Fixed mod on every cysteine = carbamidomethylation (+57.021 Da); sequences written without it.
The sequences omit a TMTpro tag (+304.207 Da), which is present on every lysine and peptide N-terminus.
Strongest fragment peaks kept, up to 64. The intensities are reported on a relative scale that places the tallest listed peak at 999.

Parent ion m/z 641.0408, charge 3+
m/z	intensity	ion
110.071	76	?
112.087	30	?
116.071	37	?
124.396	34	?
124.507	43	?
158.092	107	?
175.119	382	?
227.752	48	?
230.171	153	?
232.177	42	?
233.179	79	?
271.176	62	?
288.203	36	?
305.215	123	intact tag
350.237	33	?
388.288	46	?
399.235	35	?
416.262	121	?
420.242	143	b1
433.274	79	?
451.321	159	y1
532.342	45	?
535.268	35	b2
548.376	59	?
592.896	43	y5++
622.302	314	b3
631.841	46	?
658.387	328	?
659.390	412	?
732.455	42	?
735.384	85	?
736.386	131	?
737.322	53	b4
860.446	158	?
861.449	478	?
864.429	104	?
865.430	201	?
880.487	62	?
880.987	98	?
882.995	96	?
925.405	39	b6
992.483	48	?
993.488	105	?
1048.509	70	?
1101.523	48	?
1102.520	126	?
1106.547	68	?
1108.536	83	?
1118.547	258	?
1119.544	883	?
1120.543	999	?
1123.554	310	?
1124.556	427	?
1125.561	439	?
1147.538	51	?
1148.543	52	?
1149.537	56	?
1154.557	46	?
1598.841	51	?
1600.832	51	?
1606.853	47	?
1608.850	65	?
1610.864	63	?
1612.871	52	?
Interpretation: DDSDSTLKK
Reliability: 0.90
Other contenders: none in contention
PTMs: only the fixed ones | Elemental formula: C64[13C]21H144N14[15N]6O28 | Explained intensity: 10% | Backbone bonds with an ion: 6 of 8 | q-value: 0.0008 | Precursor neutral mass: 1920.101 Da | Order not shown by the fragments: S5-T6, L7-K8
Likely interfering peptide: DSDIEQLR [z=2] - y1 175.12, y2 288.20, y3 416.26, y5 658.39, b4 735.38, y7 860.45, b5 864.43, b6 992.48

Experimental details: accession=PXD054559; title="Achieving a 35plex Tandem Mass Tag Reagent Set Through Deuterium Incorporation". This sample is of Homo sapiens origin. Experimental condition: material: cells. Proteins were subjected to digestion with trypsin. These are HCD spectra.